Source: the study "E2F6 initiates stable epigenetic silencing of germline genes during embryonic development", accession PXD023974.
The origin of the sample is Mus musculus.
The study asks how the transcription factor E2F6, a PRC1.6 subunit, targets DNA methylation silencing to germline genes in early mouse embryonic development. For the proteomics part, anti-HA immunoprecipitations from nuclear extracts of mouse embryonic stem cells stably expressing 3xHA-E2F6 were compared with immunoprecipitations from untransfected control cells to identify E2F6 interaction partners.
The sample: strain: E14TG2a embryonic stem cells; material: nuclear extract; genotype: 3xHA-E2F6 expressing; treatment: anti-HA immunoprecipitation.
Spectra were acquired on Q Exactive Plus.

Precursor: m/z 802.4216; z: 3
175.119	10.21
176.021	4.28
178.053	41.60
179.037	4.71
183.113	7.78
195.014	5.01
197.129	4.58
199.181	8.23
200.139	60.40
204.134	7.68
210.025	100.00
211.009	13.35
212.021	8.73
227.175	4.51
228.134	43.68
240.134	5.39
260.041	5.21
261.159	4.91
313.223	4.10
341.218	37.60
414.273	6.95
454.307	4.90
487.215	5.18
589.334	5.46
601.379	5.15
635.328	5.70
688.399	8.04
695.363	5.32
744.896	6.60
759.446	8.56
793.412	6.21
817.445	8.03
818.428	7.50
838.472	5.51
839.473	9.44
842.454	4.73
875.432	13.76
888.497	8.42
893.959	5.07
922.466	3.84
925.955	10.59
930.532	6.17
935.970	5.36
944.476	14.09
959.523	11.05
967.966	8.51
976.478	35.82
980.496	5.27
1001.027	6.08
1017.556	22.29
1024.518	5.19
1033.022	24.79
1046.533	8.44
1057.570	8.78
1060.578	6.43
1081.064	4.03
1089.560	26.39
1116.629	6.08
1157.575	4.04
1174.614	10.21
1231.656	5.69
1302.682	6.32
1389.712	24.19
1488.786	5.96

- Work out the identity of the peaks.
  - y_1+, 175.12
- y_5+, 601.38
- y_7+, 759.45
- y_8+, 888.50
- y_9+, 959.52
- y_10+, 1060.58
- y_11+, 1174.61
- y_12+, 1302.68
- y_13+, 1389.71
- y_13++, 695.36
- y_14+, 1488.79
- y_14++, 744.90
- y_15++, 818.43
- y_16++, 875.43
- y_17++, 925.96
- y_18++, 976.48
- y_19++, 1033.02
- y_20++, 1089.56
- b_2+, 228.13
- b_3+, 341.22
- b_4+, 454.31
- b_11+, 1231.66
- y_11-NH3+, 1157.58
- y_17-CH4SO++, 893.96
- y_18-CH4SO++, 944.48
- y_18-NH3++, 967.97
- y_19-CH4SO++, 1001.03
- y_19-NH3++, 1024.52
- y_20-CH4SO++, 1057.57
- y_20-NH3++, 1081.06
- a_2+, 200.14
- a_3+, 313.22
- int IL-CO, 199.18
- int IL, 227.18

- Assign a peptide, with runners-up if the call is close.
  {"NILITTNM(+15.99)VSQNTAESANALKR": 0.99}

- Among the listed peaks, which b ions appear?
  b2, b3, b4 and b11.

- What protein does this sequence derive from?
  Transcription initiation factor TFIID subunit 9 (Taf9, Q8VI33), residues 223 to 244.

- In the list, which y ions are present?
  y1, y5, y7, y8, y9, y10, y11, y12, y13, y14, y15, y16, y17, y18, y19 and y20.

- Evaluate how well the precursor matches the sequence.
  Calculated m/z: 802.4200; error: +2.1 ppm.